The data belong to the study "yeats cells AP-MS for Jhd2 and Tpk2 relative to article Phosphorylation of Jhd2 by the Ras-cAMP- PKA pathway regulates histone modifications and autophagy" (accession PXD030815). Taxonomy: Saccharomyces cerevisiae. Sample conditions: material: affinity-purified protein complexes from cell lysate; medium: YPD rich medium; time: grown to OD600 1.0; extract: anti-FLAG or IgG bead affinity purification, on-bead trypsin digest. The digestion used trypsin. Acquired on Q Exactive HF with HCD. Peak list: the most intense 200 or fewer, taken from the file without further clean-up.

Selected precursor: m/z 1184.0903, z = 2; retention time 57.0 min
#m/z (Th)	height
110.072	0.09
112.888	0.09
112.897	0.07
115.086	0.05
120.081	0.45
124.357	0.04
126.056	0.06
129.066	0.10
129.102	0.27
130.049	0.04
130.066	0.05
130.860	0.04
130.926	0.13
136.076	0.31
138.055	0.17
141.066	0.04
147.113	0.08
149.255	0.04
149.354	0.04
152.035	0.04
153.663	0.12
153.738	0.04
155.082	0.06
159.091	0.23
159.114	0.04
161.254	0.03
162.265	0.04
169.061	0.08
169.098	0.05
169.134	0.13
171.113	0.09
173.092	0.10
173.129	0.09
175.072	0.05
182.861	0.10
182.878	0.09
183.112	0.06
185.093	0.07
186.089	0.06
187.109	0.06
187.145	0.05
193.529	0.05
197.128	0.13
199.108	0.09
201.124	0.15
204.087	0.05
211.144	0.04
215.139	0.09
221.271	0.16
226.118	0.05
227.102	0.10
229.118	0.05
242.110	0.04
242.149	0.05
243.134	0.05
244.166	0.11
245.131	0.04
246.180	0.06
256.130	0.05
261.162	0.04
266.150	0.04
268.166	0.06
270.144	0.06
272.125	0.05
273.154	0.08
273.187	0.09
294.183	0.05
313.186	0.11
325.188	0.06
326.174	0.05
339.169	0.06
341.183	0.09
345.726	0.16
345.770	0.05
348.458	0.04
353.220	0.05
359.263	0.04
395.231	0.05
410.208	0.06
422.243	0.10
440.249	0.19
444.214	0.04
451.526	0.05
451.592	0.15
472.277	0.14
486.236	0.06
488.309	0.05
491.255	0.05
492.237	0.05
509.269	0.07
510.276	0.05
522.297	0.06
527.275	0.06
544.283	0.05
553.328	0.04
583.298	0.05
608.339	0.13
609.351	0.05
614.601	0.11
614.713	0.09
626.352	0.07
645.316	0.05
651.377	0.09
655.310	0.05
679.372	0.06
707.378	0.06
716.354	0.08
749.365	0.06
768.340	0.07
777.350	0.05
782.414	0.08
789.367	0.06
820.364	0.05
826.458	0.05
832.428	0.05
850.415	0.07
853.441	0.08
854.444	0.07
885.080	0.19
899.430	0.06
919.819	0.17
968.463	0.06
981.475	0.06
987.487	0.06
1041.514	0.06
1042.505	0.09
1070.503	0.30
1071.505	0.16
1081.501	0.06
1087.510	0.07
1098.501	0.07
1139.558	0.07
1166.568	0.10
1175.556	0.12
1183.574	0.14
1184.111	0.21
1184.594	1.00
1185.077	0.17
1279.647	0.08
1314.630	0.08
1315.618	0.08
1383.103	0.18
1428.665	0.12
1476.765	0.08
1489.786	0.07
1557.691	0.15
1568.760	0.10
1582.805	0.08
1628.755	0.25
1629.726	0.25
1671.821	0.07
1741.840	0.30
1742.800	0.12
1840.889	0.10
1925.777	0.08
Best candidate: SVSGPVVIAENMIGC(+57.02)AMYELVK
Estimated confidence: 99%
PTMs: carbamidomethylation on C15
Molecular formula: C103H171N25O32S3
Monoisotopic mass: 2366.1684 Da
Bond coverage: 15 of 21
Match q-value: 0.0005
Organism: Saccharomyces cerevisiae
Marked peaks: {"129.102": "y1-H2O", "136.076": "Y immonium", "147.113": "y1", "159.114": "a2", "169.098": "b2-H2O", "187.109": "b2", "246.180": "y2", "256.130": "b3-H2O", "341.183": "VSGP internal", "353.220": "GPVV internal", "359.263": "y3", "410.208": "b5-H2O", "488.309": "y4", "509.269": "b6-H2O", "510.276": "b6-H2O isotope", "527.275": "b6", "608.339": "b7-H2O", "626.352": "b7", "651.377": "y5", "782.414": "y6", "853.441": "y7", "854.444": "y7 isotope", "1070.503": "y9", "1071.505": "y9 isotope", "1166.568": "b12-H2O", "1175.556": "parent-NH3++", "1279.647": "b13-H2O", "1314.630": "y11", "1428.665": "y12", "1557.691": "y13", "1568.760": "b16-NH3", "1628.755": "y14", "1741.840": "y15", "1840.889": "y16"}